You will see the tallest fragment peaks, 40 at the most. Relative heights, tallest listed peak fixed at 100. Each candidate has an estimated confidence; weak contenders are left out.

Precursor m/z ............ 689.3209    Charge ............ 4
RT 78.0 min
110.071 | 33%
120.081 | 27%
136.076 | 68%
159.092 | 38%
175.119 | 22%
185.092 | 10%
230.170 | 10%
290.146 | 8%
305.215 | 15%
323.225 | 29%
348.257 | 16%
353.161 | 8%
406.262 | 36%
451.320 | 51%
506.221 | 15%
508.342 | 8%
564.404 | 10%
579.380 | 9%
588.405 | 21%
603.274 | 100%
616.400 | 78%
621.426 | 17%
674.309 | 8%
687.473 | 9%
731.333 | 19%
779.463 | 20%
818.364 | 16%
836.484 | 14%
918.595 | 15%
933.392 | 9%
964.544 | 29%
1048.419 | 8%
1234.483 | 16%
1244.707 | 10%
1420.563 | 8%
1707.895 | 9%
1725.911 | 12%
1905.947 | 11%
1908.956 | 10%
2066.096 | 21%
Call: [TMTpro]-TPLYGQPSWWGEDDSGAPSEDR
Assignment confidence: 99%
Could also be: none
Calculated mass: 2753.2530 Da | Intensity explained: 64% | Cleavages seen: 16 of 21 | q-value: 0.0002 | Protein match: Centrosomal protein 170B (Cep170b, D4A1G8)
Interpreted peaks: 136.076 is immonium Y | 159.092 is immonium W | 175.119 is y1 | 185.092 is int(PS) | 290.146 is y2 | 305.215 is intact tag | 406.262 is b1 | 506.221 is y4 | 588.405 is a3 | 603.274 is y5 | 616.400 is b3 | 674.309 is y6 | 731.333 is y7 | 779.463 is b4 | 818.364 is y8 | 836.484 is b5 | 933.392 is y9 | 964.544 is b6 | 1048.419 is y10 | 1234.483 is y12 | 1420.563 is y13

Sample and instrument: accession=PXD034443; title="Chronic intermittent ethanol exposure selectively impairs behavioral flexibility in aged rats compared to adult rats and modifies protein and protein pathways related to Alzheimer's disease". The sample analysed here came from Rattus norvegicus. Recorded for this sample: material: hippocampus; time: aged (70 weeks old at start); tmt mix: ethanol gavage and water gavage rats; fraction: 20. The enzyme used for digestion was trypsin. The mass spectrometer was Q Exactive HF.